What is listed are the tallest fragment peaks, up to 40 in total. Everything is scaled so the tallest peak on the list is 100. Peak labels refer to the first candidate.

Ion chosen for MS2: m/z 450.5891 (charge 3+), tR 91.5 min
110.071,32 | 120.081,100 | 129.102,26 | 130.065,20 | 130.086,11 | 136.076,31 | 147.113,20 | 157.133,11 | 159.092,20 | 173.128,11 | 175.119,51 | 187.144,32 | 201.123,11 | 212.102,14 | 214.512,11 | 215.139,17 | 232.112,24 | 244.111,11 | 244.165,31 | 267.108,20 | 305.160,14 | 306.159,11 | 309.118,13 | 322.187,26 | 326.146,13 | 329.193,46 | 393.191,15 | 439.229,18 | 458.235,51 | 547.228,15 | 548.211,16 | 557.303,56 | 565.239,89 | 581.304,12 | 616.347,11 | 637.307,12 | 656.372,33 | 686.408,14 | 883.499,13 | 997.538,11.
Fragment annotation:
y1	175.119
y3	329.193
y4	458.235
y5	557.303
y6	656.372
y9	883.499
y10	997.538
b7	581.304
internal-PNGG	326.146
internal-PNGGI	439.229
Putative IDs:
* AAIPNGGIVVEGPR, 0.99
Modified residues: none
Calculated mass: 1348.7463 Da
Observed mass: 1348.745 Da

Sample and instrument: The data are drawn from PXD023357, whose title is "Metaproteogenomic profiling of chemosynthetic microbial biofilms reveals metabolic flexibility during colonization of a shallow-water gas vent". Conditions of this sample: organism: microbial mat metagenome (Epsilon- and Gammaproteobacteria); material: filamentous microbial biofilm; setting: shallow-water marine gas vent, about 3 m depth; extract: total protein, Laemmli buffer and urea, in-gel trypsin digest; method: label-free nanoLC-MS/MS, C18, Q Exactive HF, data-dependent acquisition. The enzyme used for digestion was trypsin.